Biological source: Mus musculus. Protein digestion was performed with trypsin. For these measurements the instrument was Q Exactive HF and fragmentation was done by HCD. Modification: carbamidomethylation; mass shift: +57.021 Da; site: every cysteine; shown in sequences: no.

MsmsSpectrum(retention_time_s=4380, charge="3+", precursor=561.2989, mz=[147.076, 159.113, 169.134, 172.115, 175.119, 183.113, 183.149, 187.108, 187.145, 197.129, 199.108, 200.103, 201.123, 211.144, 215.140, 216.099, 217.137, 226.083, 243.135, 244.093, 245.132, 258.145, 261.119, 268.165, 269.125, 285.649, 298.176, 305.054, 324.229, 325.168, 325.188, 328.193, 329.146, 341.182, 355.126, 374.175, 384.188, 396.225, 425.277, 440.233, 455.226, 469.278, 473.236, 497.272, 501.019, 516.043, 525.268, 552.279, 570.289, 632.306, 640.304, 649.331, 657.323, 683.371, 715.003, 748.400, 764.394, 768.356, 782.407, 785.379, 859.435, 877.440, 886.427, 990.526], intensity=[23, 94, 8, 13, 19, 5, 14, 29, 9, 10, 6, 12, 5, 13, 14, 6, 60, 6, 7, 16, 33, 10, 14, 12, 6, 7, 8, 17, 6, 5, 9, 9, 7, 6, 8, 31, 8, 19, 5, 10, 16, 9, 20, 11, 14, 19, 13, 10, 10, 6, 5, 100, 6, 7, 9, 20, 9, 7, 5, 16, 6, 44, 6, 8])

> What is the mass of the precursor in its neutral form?
1680.875 Da, found by subtracting 1.00728 from the m/z and multiplying the difference by 3.

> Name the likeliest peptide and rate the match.
SVATNPIITPVAQENQ, 99%

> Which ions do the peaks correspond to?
{"y1": 147.076, "a2": 159.113, "b2": 187.108, "y2-NH3": 244.093, "b3": 258.145, "y2": 261.119, "int(PVA)": 268.165, "int(TPV)": 298.176, "int(PII)": 324.229, "int(NPI)": 325.188, "int(AQE)": 329.146, "b4-H2O": 341.182, "int(ATNP)": 384.188, "int(PVAQ)": 396.225, "int(PIIT)": 425.277, "b5-H2O": 455.226, "b5": 473.236, "int(PVAQE)": 525.268, "b6-H2O": 552.279, "b6": 570.289, "b7": 683.371, "y7-NH3": 768.356, "y7": 785.379, "y8": 886.427}

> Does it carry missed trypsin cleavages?
The peptide contains none.

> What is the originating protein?
Apolipoprotein E (Apoe, P08226), residues 296 to 311.

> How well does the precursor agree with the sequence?
theoretical_mz=561.2967; error=+3.9 ppm.

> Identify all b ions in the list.
b2, b3, b5, b6 and b7.